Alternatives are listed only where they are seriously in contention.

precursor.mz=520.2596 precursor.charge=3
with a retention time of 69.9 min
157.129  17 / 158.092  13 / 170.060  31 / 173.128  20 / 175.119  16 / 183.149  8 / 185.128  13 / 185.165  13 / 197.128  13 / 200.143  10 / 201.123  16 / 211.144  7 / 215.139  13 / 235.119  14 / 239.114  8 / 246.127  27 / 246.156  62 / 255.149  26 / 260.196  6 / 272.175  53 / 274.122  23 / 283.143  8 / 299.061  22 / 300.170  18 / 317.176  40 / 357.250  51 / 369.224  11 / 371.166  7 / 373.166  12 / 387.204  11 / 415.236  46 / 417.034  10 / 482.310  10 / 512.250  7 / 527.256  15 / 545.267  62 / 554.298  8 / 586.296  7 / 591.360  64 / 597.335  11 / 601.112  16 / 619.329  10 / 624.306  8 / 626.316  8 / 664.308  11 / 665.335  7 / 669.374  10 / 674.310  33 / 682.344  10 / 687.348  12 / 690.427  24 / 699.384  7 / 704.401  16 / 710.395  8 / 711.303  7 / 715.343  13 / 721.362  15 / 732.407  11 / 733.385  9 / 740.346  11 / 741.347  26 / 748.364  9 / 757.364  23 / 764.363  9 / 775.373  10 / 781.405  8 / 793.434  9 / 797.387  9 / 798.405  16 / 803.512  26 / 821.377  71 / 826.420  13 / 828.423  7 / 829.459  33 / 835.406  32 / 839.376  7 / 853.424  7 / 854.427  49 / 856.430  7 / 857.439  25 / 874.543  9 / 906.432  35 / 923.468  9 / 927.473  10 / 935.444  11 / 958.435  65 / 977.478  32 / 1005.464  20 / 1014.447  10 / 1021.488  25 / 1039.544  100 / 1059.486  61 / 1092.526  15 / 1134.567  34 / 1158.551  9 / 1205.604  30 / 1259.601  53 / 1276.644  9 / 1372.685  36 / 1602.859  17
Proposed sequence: WLTVTHFEPSDAR
Reliability: 99%
Alternative assignments: none in contention
Theoretical neutral mass: 1557.7576 Da | Measured neutral mass: 1557.757 Da
Fragment annotation: 158.092 [y1-NH3], 175.119 [y1], 246.156 [y2], 272.175 [a2], 300.170 [b2], 527.256 [y5-H2O], 545.267 [y5], 674.310 [y6], 821.377 [y7], 958.435 [y8], 1059.486 [y9], 1158.551 [y10], 1259.601 [y11], 1372.685 [y12]
Probable second peptide in the scan: LWADRPSPPNAAIVPHPLK, 4+, precursor 520.54. Ions: 260.196 [y2], 357.250 [y3], 591.360 [y5], 690.427 [y6], 803.512 [y7], 826.420 [b7], 923.468 [b8], 1134.567 [b10], 1205.604 [b11], 1276.644 [b12]

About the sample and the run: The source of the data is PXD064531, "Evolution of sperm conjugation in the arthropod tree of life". Sample conditions: organism: Cuerna striata; material: spermatostyles (pooled from several males); extract: SDS-PAGE gel slice, in-gel tryptic digest; fraction: gel slice 3. enzyme=trypsin. MS/MS acquired on Orbitrap Fusion Lumos.